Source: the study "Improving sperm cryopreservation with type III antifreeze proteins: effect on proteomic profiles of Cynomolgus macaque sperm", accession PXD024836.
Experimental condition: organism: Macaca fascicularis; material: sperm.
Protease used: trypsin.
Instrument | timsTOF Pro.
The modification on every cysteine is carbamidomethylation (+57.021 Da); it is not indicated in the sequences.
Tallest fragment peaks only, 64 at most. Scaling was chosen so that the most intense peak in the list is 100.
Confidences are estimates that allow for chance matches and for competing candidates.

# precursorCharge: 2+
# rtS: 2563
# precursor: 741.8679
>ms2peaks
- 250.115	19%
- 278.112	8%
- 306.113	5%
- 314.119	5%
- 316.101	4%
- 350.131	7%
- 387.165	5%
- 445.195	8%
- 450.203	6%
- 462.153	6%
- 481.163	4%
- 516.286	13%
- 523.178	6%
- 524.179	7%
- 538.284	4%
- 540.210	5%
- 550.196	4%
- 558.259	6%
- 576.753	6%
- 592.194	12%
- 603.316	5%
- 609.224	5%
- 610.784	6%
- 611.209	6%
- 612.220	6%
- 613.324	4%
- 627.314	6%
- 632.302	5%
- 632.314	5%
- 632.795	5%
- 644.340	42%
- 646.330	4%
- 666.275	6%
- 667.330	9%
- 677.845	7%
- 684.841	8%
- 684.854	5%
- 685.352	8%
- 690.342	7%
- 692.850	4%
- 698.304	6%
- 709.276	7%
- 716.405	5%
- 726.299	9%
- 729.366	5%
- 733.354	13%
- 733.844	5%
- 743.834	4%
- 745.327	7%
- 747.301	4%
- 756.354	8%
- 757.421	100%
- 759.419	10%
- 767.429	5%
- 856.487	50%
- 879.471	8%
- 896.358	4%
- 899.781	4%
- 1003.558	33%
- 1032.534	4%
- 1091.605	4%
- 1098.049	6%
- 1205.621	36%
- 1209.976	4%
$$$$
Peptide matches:
  NYN(deam)SFVLQNLNR | very high, 98%
PTMs: deamidation on N3
Formula: C65H99N19O21
Calculated monoisotopic mass: 1481.7263 Da
Precursor error: -3.4 ppm
Bond coverage: 7 of 11
Precursor neutral mass: 1481.721 Da
Order not shown by the fragments: N3-S4, N9-R12
Matched peaks: y4 (516.286), y5 (644.340), y6 (757.421), y7 (856.487), y8 (1003.558), y10 (1205.621), y10++ (603.316), y11++ (684.854), b2 (278.112), b6 (726.299), y5-NH3 (627.314), b4-H2O (462.153), b5-H2O (609.224), b6-NH3 (709.276), a2 (250.115), a6 (698.304), precursor-NH3++ (733.354), int. N(deam)SF (350.131), y11++ isotope (685.352)